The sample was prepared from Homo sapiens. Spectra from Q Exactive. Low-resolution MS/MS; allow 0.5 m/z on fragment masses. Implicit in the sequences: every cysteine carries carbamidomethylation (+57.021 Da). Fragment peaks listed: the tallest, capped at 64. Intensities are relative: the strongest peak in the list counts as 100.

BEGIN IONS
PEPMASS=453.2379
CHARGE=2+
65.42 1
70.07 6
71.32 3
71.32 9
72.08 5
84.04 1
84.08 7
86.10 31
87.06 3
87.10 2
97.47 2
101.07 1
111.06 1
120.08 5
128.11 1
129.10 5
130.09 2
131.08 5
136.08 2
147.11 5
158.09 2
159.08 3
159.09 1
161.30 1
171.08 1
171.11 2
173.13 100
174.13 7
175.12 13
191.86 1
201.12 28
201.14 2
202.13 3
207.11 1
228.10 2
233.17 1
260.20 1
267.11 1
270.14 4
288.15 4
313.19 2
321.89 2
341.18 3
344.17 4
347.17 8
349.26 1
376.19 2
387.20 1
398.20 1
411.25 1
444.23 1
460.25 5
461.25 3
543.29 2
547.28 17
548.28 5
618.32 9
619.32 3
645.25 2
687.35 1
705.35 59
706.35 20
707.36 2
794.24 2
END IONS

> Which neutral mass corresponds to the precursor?
Using (m/z − 1.00728) × 2, the mass is 904.461 Da.

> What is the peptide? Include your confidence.
* (ac)-SASRDSLK [0.99]

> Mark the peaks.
{"L/I immonium": 86.10, "y1-H2O": 129.10, "y1": 147.11, "a2": 173.13, "b2": 201.12, "b3-H2O": 270.14, "b3": 288.15, "y3": 347.17, "y5": 618.32, "y5 13C": 619.32, "y6": 705.35, "y6 13C": 706.35}

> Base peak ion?
m/z 173.13 is assigned as a2, that is, the first 2 residues (SA), charge 1+, minus CO.